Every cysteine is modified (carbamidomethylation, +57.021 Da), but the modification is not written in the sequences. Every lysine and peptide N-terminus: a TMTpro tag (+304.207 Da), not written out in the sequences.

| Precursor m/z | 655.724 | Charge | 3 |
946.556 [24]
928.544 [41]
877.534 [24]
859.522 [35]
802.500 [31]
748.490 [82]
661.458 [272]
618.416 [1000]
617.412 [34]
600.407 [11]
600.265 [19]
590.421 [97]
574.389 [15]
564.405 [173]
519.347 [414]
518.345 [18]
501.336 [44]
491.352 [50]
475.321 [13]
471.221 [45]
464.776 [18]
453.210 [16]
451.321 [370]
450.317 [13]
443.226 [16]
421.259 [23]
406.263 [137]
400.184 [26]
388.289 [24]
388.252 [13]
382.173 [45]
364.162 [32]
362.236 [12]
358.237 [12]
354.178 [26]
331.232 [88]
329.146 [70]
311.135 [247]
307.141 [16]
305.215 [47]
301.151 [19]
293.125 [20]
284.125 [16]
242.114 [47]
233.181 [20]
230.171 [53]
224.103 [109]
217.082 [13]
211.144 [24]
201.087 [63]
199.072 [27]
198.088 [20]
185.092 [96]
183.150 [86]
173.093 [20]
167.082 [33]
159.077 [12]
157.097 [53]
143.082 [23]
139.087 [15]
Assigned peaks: 451.321: y1 +K, 564.405: y2 +L, 661.458: y3 +P, 331.232: y3^2, 748.490: y4 +S, 877.534: y5 +E, 406.263: b1 +T, 519.347: b2 +L, 618.416: b3 +V, 802.500: b5 +PS, 859.522: b6 +G, 946.556: b7 +S, 501.336: b2-H2O, 600.407: b3-H2O, 928.544: b7-H2O, 491.352: a2, 590.421: a3, 143.082: int(AA), 157.097: int(PS-CO), 159.077: int(SA), 167.082: int(PS-H2O), 173.093: int(AE-CO), 183.150: int(PL-CO), 185.092: int(PS), 199.072: int(ES-H2O), 201.087: int(AE), 211.144: int(PL), 217.082: int(ES), 224.103: int(PSG-H2O), 242.114: int(PSG), 329.146: int(PSGS), 400.184: int(PSGSA), 471.221: int(PSGSAA), 305.215: whole tag
Candidate: TLVPSGSAAESPLK
Certainty: 0.99
Alternatives: none in contention
Monoisotopic mass: 1964.1439 Da | Share of listed intensity explained: 83% | Backbone bonds with an ion: 11 of 13 | Measured neutral mass: 1964.150 Da | Order not shown by the fragments: P4-S5

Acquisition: The sample was obtained from Rattus norvegicus. Experimental condition: material: whole brain. Cleavage enzyme: trypsin. Instrument: Orbitrap Fusion, HCD.